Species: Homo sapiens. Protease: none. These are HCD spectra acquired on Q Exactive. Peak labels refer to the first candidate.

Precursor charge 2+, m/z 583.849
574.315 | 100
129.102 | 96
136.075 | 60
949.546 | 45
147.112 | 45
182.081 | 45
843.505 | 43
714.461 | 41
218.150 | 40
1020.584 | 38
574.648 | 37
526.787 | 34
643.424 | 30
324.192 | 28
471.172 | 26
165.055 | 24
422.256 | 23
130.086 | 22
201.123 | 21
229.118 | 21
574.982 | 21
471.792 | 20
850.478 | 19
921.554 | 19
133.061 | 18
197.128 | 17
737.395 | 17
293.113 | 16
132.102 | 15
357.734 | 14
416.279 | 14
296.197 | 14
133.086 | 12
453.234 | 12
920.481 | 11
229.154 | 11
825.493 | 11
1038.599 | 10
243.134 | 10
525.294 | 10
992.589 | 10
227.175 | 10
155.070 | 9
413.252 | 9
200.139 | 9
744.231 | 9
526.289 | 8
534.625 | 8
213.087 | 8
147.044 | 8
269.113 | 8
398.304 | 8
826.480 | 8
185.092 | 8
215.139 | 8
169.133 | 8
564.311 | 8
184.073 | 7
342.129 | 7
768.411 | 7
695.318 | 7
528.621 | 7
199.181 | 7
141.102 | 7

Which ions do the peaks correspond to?
mz,ion
147.11,y1 +K
218.15,y2 +A
643.42,y6
714.46,y7 +A
357.73,y7^2+
843.51,y8 +E
422.26,y8^2+
471.79,y9^2+ +V
324.19,b3 +[Gln->pyro-Glu]-QLV
453.23,b4 +E
737.40,b7 +AGR
850.48,b8 +L
949.55,b9 +V
1020.58,b10 +A
129.10,y1-18
130.09,y1-17
200.14,y2-18
201.12,y2-17
825.49,y8-18
826.48,y8-17
413.25,y8-18^2+
197.13,a2
296.20,a3
921.55,a9
992.59,a10

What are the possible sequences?
[Gln->pyro-Glu]-QLVEAGRLVAK [99%]

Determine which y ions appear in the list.
y1, y2, y6, y7, y8 and y9.

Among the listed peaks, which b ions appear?
b3, b4, b7, b8, b9 and b10.